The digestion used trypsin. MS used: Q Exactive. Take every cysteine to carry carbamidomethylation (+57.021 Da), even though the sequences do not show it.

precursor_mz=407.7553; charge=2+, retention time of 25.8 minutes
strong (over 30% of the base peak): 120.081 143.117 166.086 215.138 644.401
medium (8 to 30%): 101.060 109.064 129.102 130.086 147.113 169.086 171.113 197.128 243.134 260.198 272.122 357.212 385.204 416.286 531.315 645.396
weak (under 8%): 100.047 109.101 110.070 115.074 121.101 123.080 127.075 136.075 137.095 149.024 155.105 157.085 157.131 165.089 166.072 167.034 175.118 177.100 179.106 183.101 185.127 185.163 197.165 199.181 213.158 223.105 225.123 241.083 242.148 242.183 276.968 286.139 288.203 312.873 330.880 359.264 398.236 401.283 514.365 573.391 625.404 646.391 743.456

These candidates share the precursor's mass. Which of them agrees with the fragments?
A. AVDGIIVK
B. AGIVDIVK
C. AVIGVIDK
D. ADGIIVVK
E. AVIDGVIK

Candidate E.

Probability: 99%
Assigned peaks:
m/z 147.113: y1 +K
m/z 260.198: y2 +I
m/z 359.264: y3 +V
m/z 416.286: y4 +G
m/z 531.315: y5 +D
m/z 644.401: y6 +I
m/z 743.456: y7 +V
m/z 171.113: b2 +AV
m/z 129.102: y1-18
m/z 130.086: y1-17
m/z 242.183: y2-18
m/z 143.117: a2
m/z 272.122: internal DGV
m/z 286.139: internal IDG
m/z 385.204: internal VIDG